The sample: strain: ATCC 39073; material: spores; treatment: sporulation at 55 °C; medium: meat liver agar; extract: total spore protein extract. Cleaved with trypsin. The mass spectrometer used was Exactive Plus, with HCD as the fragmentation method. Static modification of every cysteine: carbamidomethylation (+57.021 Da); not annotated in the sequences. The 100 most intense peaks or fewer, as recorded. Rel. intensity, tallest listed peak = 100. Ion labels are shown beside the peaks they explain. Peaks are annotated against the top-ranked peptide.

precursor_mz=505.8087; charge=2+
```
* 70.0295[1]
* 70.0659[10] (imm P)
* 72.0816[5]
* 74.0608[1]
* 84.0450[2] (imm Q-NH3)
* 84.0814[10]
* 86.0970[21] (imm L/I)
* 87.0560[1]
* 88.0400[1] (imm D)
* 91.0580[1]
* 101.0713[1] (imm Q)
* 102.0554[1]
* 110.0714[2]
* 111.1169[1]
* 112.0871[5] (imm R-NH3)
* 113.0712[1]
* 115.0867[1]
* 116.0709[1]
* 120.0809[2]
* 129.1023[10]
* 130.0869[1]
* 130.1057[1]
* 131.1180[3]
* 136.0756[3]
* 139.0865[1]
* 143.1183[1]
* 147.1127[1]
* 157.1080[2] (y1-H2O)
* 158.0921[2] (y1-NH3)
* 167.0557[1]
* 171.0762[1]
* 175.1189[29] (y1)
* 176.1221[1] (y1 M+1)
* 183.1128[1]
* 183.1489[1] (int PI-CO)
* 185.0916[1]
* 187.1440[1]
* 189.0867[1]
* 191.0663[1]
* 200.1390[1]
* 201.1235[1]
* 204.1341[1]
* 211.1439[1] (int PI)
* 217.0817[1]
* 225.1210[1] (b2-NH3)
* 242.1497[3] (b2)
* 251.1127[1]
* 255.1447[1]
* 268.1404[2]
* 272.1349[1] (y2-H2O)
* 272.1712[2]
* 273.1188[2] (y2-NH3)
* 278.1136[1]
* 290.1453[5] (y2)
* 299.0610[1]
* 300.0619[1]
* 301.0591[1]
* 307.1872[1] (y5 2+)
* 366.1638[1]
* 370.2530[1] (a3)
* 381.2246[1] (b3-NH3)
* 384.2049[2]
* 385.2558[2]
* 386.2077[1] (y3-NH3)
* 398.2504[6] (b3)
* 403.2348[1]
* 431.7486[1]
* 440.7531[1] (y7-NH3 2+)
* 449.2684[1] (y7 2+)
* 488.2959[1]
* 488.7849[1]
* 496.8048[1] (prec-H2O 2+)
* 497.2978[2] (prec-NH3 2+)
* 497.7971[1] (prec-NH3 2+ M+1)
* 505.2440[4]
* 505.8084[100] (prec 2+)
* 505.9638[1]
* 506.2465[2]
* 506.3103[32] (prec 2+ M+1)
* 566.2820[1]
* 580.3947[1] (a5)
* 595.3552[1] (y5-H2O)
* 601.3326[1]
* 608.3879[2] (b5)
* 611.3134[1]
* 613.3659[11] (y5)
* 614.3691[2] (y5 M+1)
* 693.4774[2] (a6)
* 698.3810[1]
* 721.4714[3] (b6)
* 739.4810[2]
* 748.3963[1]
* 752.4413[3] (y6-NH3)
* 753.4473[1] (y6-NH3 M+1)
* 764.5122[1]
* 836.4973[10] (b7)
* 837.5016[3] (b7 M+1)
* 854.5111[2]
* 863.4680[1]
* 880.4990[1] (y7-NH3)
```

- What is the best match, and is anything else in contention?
  #1 IQRPIIDR	0.99

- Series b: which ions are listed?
  b2, b3, b5, b6 and b7.

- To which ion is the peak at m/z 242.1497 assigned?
  m/z 242.1497 is assigned as b2, that is, the first 2 residues (IQ), charge 1+.

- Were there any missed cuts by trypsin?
  None.

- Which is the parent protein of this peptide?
  Oxalate oxidoreductase subunit delta (Moth_1593, Q2RI40), residues 251 to 258; it is shared, with other genes numbering 1.